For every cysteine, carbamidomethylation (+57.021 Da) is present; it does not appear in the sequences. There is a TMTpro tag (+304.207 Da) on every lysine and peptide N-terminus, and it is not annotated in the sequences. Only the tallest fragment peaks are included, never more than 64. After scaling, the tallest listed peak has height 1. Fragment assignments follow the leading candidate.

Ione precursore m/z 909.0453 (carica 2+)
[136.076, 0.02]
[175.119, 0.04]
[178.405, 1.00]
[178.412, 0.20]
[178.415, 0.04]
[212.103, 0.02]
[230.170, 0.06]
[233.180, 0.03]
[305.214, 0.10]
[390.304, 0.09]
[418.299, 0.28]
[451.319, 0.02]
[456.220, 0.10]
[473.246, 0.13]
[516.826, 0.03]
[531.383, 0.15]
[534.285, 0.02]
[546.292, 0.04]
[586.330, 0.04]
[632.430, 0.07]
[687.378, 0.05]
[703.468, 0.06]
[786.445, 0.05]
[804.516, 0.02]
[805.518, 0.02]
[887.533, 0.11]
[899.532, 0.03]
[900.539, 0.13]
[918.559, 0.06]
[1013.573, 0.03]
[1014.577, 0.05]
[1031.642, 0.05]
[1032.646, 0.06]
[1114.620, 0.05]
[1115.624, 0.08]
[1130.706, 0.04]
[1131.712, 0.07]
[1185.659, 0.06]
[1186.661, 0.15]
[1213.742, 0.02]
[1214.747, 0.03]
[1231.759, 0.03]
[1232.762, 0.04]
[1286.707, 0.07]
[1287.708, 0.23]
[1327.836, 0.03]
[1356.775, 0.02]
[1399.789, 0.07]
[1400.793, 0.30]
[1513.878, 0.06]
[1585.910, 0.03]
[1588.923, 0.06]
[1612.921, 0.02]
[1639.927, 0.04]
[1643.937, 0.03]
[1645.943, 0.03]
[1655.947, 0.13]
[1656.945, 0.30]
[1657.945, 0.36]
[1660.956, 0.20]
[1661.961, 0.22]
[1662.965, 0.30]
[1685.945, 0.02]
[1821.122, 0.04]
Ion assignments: y_1 175.12, cleaved tag 305.21, a_1 390.30, b_1 418.30, y_4-NH3 456.22, y_4 473.25, b_2 531.38, y_5 586.33, b_3 632.43, y_6 687.38, b_4 703.47, y_7 786.45, b_5 804.52, b_5 13C 805.52, y_8 899.53, precursor-NH3++ 900.54, b_6 918.56, y_9 1013.57, b_7 1031.64, b_7 13C 1032.65, y_10 1114.62, b_8 1130.71, y_11 1185.66, b_9-H2O 1213.74, b_9 1231.76, b_9 13C 1232.76, y_12 1286.71, y_13 1399.79
Call: LLTATNLVTLPNSR (confidence 99%)
Mods: only the fixed ones | Theoretical neutral mass: 1816.0743 Da | Error: +1.0 ppm | Cleavages seen: 11 of 13 | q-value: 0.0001 | From protein: E3 ubiquitin-protein ligase UBR5 (UBR5, O95071) | Protein positions: 1258-1271 | Measured neutral mass: 1816.076 Da | Order not fixed by the main ion series: P11-S13

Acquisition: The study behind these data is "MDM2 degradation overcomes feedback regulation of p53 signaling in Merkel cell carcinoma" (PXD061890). Sample origin: Homo sapiens. Proteolysis: trypsin. Instrument used: Orbitrap Fusion Lumos. Fragmentation used: HCD.